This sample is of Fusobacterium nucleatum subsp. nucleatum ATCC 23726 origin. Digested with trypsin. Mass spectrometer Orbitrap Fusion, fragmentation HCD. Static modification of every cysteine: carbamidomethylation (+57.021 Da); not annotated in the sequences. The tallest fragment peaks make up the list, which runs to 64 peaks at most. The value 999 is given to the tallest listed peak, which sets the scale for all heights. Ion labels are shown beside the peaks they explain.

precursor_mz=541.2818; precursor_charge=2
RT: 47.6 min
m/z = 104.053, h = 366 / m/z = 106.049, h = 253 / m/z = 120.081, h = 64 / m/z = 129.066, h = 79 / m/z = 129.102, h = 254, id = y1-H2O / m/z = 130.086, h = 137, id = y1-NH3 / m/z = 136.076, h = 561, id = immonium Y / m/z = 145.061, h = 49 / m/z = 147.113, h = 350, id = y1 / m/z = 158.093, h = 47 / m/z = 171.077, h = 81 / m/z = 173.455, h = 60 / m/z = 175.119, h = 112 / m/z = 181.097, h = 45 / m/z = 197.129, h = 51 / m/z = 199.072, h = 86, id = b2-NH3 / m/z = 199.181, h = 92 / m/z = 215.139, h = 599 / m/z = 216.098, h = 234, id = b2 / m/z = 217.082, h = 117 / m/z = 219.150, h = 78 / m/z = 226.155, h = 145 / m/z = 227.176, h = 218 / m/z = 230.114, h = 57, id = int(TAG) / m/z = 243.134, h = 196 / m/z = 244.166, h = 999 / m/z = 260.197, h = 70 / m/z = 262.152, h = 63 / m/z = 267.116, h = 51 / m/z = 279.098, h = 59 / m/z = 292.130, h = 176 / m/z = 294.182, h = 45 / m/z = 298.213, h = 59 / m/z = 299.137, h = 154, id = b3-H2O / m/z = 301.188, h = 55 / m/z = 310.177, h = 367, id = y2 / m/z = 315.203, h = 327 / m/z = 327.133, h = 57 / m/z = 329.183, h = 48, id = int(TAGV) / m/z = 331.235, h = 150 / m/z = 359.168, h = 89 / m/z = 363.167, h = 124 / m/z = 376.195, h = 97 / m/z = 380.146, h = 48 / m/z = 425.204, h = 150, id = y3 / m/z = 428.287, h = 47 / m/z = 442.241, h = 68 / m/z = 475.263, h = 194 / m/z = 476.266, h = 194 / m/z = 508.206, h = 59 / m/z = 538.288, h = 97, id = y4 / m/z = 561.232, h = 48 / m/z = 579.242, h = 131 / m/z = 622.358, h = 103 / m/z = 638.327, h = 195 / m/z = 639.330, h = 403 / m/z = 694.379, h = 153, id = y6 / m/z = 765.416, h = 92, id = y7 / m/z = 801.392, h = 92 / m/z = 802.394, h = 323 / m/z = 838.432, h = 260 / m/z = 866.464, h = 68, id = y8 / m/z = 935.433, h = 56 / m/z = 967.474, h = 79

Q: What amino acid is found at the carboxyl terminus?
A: Lysine (K).

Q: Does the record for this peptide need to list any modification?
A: No, there is none to report.

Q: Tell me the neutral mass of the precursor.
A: Using (m/z − 1.00728) × 2, the mass is 1080.549 Da.

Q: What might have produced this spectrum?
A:
  TNTAGVIDYK (99%)
Probable second peptide in the scan: LESEYQAIK [z=2] - b2 243.134, y2 260.197, y3 331.235, y5 622.358, y7 838.432, y8 967.474